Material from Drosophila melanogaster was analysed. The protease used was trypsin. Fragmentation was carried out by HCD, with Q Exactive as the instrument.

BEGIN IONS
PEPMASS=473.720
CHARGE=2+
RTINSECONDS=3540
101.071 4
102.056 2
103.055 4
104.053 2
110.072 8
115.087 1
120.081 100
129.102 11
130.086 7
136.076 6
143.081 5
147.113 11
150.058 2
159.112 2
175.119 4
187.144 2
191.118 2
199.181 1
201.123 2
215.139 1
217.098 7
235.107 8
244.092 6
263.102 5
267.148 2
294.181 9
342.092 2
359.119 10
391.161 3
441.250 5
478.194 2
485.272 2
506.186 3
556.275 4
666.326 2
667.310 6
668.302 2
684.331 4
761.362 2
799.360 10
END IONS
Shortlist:
* FDQDFFK [high]
Modified residues: none
Chemical formula: C46H59N9O13
Calculated monoisotopic mass: 945.4232 Da
Explained intensity: 77%
Bond coverage: 6 of 6
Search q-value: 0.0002
Protein: Protein KRI1 homolog (CG5645, Q9VTU0)
Location: 68-74
Neutral mass: 945.425 Da
Order not fixed by the main ion series: none
Explained peaks:
  147.113 y1
  294.181 y2
  441.250 y3
  556.275 y4
  684.331 y5
  799.360 y6
  263.102 b2
  391.161 b3
  506.186 b4
  129.102 y1-H2O
  130.086 y1-NH3
  666.326 y5-H2O
  667.310 y5-NH3
  235.107 a2
  478.194 a4
  244.092 int(DQ)
  359.119 int(DQD)
  101.071 immonium Q
  120.081 immonium F